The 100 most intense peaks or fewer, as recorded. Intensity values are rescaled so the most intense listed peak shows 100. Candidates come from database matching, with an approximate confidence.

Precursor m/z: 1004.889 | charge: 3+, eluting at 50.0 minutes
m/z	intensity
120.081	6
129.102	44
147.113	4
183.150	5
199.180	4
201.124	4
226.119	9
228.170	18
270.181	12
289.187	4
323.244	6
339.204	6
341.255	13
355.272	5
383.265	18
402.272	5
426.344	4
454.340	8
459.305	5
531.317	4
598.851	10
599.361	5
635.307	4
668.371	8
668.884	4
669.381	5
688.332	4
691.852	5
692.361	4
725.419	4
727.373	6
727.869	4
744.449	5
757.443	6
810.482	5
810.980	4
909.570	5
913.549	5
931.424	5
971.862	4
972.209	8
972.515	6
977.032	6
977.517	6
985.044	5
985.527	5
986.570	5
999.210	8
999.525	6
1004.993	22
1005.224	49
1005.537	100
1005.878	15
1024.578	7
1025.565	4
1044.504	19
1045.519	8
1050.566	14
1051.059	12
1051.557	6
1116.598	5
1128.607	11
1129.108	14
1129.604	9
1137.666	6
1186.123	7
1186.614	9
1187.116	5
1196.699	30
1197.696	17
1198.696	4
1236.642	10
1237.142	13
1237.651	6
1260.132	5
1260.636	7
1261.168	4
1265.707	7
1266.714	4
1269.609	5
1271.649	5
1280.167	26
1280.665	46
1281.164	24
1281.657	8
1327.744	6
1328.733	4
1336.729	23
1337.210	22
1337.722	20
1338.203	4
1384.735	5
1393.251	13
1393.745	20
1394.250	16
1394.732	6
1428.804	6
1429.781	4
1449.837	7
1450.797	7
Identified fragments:
ion	m/z
y_1+ +K	147.113
y_3+ +AA	289.187
y_4+ +L	402.272
y_5+ +E	531.317
y_6+ +H	668.371
y_8+ +KI	909.570
y_9+ +D	1024.578
y_10+ +L	1137.666
y_11+ +Q	1265.707
y_12++ +A	668.884
y_13+ +I	1449.837
y_13++	725.419
y_15++ +GI	810.482
y_18++ +SMD	977.032
y_19++ +F	1050.566
y_21++ +GV	1128.607
y_22++ +D	1186.123
y_23++ +T	1236.642
y_24++ +S	1280.167
y_25++ +I	1336.729
y_26++ +L	1393.251
y_27+++ +K	971.862
b_2+ +VK	228.170
b_3+ +L	341.255
b_4+ +I	454.340
b_7+ +STD	757.443
b_9+ +GV	913.549
b_21++	1116.598
y_1-H2O+	129.102
y_2-NH3+	201.124
y_24-NH3++	1271.649
y_26-NH3++	1384.735
b_3-H2O+	323.244
a_4+	426.344
parent-NH3+++	999.210
int. KLI	355.272
Imm-F	120.081
y_12++ M+1	669.381
y_15++ M+1	810.980
y_19++ M+1	1051.059
y_19++ M+2	1051.557
y_21++ M+1	1129.108
y_21++ M+2	1129.604
y_22++ M+1	1186.614
y_22++ M+2	1187.116
y_23++ M+1	1237.142
y_23++ M+2	1237.651
y_11+ M+1	1266.714
y_24++ M+1	1280.665
y_24++ M+2	1281.164
y_24++ M+3	1281.657
y_26++ M+1	1393.745
y_26++ M+2	1394.250
Likeliest peptide: VKLISTDGVFSMDGIIAQLDKIHELAAK (0.99)
Modifications: none
Formula: C135H226N34O41S
Theoretical neutral mass: 3011.6365 Da
Bonds covered: 22 of 27
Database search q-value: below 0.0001
Protein: 2-amino-3-ketobutyrate coenzyme A ligase (kbl, B2ULD3)
Organism: Akkermansia muciniphila
Order taken from the database: G8-V9, S11-D13, G14-I15

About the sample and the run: The sample was sourced from Akkermansia muciniphila ATCC BAA-835. Sample conditions: strain: MucT (ATCC BAA-835); material: cells; medium: basal medium; treatment: vehicle control; time: 21 h. Enzymatic digestion was performed using trypsin. Instrument and fragmentation method: Orbitrap Exploris 480, HCD.